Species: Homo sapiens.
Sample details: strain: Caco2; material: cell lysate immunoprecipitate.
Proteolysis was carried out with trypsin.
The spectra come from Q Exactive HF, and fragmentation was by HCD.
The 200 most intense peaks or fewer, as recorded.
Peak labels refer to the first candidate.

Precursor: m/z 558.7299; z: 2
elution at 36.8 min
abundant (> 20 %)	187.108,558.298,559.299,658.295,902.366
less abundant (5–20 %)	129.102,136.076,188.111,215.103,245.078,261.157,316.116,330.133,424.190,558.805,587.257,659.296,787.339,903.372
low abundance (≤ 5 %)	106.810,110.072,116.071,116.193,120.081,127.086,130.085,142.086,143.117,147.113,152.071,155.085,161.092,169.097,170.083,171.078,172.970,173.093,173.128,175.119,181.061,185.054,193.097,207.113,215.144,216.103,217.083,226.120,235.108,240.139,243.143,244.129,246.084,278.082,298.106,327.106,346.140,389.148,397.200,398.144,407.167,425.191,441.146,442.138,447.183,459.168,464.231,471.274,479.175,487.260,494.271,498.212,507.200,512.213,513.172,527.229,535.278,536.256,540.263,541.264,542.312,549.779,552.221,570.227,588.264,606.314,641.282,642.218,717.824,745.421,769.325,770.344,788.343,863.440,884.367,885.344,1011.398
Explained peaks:
y1 147.11
y2 261.16
y3 424.19
y4 587.26
y5 658.30
y6 787.34
y7 902.37
b2 215.10
b3 330.13
b4 459.17
y1-H2O 129.10
y1-NH3 130.09
y2-NH3 244.13
y3-NH3 407.17
y4-NH3 570.23
y6-H2O 769.33
y7-H2O 884.37
y7-NH3 885.34
b5-H2O 512.21
a2 187.11
internal AY-CO 207.11
internal DE-CO 217.08
internal AY 235.11
internal DE 245.08
internal M[Dioxidation]N 278.08
internal DEA-H2O 298.11
internal DEA 316.12
internal YM[Dioxidation] 327.11
internal AYM[Dioxidation] 398.14
internal YM[Dioxidation]N 441.15
imm Y 136.08
a2 iso1 188.11
y3 iso1 425.19
y4 iso1 588.26
y5 iso1 659.30
y6 iso1 788.34
y7 iso1 903.37
Best match: DVDEAYM[Dioxidation]NK - 90%
Mods: dioxidation on M7
Calculated mass: 1115.4441 Da
Precursor mass error: +1.0 ppm
Bond coverage: 7 of 8
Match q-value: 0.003
Organism: Homo sapiens
Order not fixed by the main ion series: D1-V2